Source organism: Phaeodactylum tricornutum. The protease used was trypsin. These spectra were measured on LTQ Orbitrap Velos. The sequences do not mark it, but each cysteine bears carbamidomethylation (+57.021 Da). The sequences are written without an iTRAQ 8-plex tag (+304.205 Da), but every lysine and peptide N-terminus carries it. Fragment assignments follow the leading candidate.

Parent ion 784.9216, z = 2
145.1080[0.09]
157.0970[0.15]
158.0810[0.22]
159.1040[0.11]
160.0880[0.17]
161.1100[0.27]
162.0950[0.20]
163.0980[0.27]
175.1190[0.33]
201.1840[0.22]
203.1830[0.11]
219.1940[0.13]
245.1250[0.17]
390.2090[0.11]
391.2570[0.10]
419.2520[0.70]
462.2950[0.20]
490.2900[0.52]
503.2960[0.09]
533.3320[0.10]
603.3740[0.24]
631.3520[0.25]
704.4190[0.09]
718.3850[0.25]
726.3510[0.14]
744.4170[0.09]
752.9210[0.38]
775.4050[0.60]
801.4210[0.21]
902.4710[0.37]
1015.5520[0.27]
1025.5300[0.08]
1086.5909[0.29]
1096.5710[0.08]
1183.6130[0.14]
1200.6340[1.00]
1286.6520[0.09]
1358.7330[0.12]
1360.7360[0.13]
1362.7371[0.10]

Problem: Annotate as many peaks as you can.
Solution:
y1 +R 175.12
y4 +GAS 390.21
y5 +L 503.30
y7 +GA 631.35
y8 +S 718.39
b1 +N 419.25
b2 +A 490.29
b3 +L 603.37
b4 +T 704.42
y2-NH3 245.13
y9-CH4SO 801.42
y10-CH4SO 902.47
y11-CH4SO 1015.55
y12-CH4SO 1086.59
a1 391.26
a2 462.30
prec-CH4SO++ 752.92

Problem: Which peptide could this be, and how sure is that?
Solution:
1. NALTM(+15.99)SGALGASR | near certain

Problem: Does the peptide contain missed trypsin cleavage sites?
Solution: No site was missed.